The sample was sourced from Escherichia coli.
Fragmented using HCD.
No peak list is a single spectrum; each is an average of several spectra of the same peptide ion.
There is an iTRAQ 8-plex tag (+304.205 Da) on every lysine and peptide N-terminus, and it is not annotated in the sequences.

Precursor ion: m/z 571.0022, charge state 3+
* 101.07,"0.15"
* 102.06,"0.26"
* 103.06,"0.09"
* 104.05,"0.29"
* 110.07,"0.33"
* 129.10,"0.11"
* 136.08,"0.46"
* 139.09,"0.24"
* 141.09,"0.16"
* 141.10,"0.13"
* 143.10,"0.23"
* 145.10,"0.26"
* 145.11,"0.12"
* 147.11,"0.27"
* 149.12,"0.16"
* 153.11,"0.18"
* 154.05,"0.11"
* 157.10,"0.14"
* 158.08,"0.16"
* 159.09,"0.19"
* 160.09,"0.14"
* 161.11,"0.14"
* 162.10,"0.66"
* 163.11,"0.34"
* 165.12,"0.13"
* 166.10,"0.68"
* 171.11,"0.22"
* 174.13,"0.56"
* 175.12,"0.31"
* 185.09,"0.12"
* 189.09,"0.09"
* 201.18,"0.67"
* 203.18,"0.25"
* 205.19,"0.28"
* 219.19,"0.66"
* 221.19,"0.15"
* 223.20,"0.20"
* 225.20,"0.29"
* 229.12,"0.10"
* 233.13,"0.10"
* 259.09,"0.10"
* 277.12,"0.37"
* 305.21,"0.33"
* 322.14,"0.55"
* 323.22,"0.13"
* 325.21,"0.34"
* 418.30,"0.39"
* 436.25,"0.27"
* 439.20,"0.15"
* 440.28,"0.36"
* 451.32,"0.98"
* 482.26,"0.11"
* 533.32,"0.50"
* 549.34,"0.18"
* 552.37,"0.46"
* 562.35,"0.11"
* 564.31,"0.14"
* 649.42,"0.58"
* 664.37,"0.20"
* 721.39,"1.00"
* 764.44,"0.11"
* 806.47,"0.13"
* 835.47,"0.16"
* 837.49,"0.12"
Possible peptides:
  IDMGILDPTK (prob. 99%)
Modifications: only the fixed ones | Monoisotopic mass: 1709.9847 Da | Matched intensity: 29% | Backbone bonds with an ion: 8 of 9 | From protein: Chaperonin GroEL (groEL, P0A6F5) | Order not fixed by the main ion series: none
Matched peaks:
* 101.07,"0.15" "unknown"
* 102.06,"0.26" "unknown"
* 103.06,"0.09" "unknown"
* 104.05,"0.29" "imm. M"
* 110.07,"0.33" "unknown"
* 129.10,"0.11" "unknown"
* 136.08,"0.46" "unknown"
* 139.09,"0.24" "unknown"
* 141.09,"0.16" "unknown"
* 141.10,"0.13" "unknown"
* 143.10,"0.23" "unknown"
* 145.10,"0.26" "unknown"
* 145.11,"0.12" "unknown"
* 147.11,"0.27" "unknown"
* 149.12,"0.16" "unknown"
* 153.11,"0.18" "unknown"
* 154.05,"0.11" "unknown"
* 157.10,"0.14" "unknown"
* 158.08,"0.16" "unknown"
* 159.09,"0.19" "unknown"
* 160.09,"0.14" "unknown"
* 161.11,"0.14" "unknown"
* 162.10,"0.66" "unknown"
* 163.11,"0.34" "unknown"
* 165.12,"0.13" "unknown"
* 166.10,"0.68" "unknown"
* 171.11,"0.22" "unknown"
* 174.13,"0.56" "unknown"
* 175.12,"0.31" "unknown"
* 185.09,"0.12" "unknown"
* 189.09,"0.09" "unknown"
* 201.18,"0.67" "unknown"
* 203.18,"0.25" "unknown"
* 205.19,"0.28" "unknown"
* 219.19,"0.66" "unknown"
* 221.19,"0.15" "unknown"
* 223.20,"0.20" "unknown"
* 225.20,"0.29" "unknown"
* 229.12,"0.10" "unknown"
* 233.13,"0.10" "unknown"
* 259.09,"0.10" "unknown"
* 277.12,"0.37" "unknown"
* 305.21,"0.33" "tag ion"
* 322.14,"0.55" "unknown"
* 323.22,"0.13" "unknown"
* 325.21,"0.34" "y3²⁺"
* 418.30,"0.39" "b1"
* 436.25,"0.27" "unknown"
* 439.20,"0.15" "unknown"
* 440.28,"0.36" "unknown"
* 451.32,"0.98" "y1"
* 482.26,"0.11" "unknown"
* 533.32,"0.50" "b2"
* 549.34,"0.18" "unknown"
* 552.37,"0.46" "y2"
* 562.35,"0.11" "unknown"
* 564.31,"0.14" "unknown"
* 649.42,"0.58" "y3"
* 664.37,"0.20" "b3"
* 721.39,"1.00" "b4"
* 764.44,"0.11" "y4"
* 806.47,"0.13" "unknown"
* 835.47,"0.16" "unknown"
* 837.49,"0.12" "unknown"